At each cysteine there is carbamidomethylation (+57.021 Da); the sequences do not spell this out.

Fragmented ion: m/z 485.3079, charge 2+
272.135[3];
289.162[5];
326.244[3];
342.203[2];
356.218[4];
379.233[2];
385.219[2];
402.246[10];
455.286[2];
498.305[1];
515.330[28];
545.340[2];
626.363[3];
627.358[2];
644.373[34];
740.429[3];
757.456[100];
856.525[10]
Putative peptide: LVLELLNR
P(correct): 0.99
Mods: none | Monoisotopic mass: 968.6019 Da | Error: -0.6 ppm | Explained intensity: 98% | Cleavages seen: 6 of 7 | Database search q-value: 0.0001 | Residues the ladder does not order: N7-R8
Labelled peaks: 289.162 = y2, 402.246 = y3, 515.330 = y4, 644.373 = y5, 757.456 = y6, 379.233 = y6^2, 856.525 = y7, 326.244 = b3, 455.286 = b4, 272.135 = y2-NH3, 385.219 = y3-NH3, 498.305 = y4-NH3, 626.363 = y5-H2O, 740.429 = y6-NH3, 342.203 = VLE internal, 356.218 = LEL internal

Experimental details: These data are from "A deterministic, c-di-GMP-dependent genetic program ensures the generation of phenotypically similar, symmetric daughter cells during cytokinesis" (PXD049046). This sample is of Myxococcus xanthus origin. Protein digestion was performed with trypsin. The spectra come from Orbitrap Exploris 480, and fragmentation was by HCD.